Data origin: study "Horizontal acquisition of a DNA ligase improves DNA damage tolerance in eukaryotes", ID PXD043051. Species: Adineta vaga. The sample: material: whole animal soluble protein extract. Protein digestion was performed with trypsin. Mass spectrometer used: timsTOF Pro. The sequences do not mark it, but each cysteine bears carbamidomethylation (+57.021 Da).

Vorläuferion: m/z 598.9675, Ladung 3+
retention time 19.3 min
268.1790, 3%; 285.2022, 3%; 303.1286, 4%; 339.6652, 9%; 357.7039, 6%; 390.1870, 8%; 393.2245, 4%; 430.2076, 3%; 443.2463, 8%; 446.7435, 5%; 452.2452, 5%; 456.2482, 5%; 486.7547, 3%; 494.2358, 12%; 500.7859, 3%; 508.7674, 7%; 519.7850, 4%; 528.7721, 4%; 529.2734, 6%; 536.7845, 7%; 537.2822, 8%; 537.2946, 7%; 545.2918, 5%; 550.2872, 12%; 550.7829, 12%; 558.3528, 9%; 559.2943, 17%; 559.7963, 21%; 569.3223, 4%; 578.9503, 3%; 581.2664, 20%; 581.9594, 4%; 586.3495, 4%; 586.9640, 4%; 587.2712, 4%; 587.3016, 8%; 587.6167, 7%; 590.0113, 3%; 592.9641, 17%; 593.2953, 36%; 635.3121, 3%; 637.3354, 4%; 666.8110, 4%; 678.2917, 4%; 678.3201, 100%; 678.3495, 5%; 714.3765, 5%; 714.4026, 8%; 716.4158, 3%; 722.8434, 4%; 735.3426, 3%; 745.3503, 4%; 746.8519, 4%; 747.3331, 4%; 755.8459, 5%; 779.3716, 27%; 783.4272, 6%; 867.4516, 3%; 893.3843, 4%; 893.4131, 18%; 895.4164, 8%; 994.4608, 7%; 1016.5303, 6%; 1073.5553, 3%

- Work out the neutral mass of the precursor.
  Neutral mass = 3 × (m/z − 1.00728) = 1793.881 Da.

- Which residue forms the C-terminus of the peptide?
  R, that is, arginine.

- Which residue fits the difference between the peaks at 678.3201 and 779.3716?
  Peak-to-peak difference 101.0515; matches threonine (T), residue mass 101.0477.

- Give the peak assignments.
  b2-NH3 = 268.1790, b2 = 285.2022, STN internal = 303.1286, y6 2+ = 339.6652, b6 2+ = 357.7039, y7 2+ = 390.1870, PGFQ internal = 430.2076, y4 = 494.2358, b9 2+ = 508.7674, b10-H2O 2+ = 550.2872, b10-NH3 2+ = 550.7829, a5 = 558.3528, b10 2+ = 559.2943, b10 2+ isotope = 559.7963, b5-NH3 = 569.3223, y5 = 581.2664, b5 = 586.3495, precursor-H2O 3+ = 592.9641, precursor-NH3 3+ = 593.2953, y6 = 678.3201, b6 = 714.4026, y14-H2O 2+ = 746.8519, y14-NH3 2+ = 747.3331, y14 2+ = 755.8459, y7 = 779.3716, b7-H2O = 783.4272, y8 = 893.4131, y9 = 994.4608, b9 = 1016.5303

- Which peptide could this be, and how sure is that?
  KRPGFQSTNTPSGFDR
ID confidence: secure